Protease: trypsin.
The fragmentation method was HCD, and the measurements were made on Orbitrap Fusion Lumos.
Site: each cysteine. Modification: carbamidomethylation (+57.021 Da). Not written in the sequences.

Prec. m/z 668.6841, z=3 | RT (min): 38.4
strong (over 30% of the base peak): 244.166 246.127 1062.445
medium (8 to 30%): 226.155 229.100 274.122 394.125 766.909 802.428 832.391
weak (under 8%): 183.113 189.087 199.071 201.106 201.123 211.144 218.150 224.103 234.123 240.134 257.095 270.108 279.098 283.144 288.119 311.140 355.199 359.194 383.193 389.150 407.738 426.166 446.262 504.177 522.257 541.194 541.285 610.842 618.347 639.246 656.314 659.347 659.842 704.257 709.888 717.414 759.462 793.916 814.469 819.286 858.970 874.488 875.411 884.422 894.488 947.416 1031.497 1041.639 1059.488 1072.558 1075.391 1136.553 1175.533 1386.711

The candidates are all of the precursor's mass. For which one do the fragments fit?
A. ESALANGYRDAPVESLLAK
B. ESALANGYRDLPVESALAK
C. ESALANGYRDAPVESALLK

B
Matched b and y ions per candidate: 8 for A, 12 for B and 7 for C.

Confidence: 0.99
Peak labels:
189.09: a2
199.07: b2-H2O
201.12: y2-NH3
218.15: y2
270.11: b3-H2O
288.12: b3
383.19: b4-H2O
407.74: y8++
618.35: y6
709.89: y13++
717.41: y7
766.91: y14++
793.92: y15-NH3++
802.43: y15++
814.47: y8
858.97: y16++
894.49: y17++
1059.49: b10-H2O
1386.71: b13
Likely also present: SLDM[Oxidation]DSIIAEVK/2 at m/z 668.84, with y4 446.26, y7 759.46, y8 874.49, y10 1136.55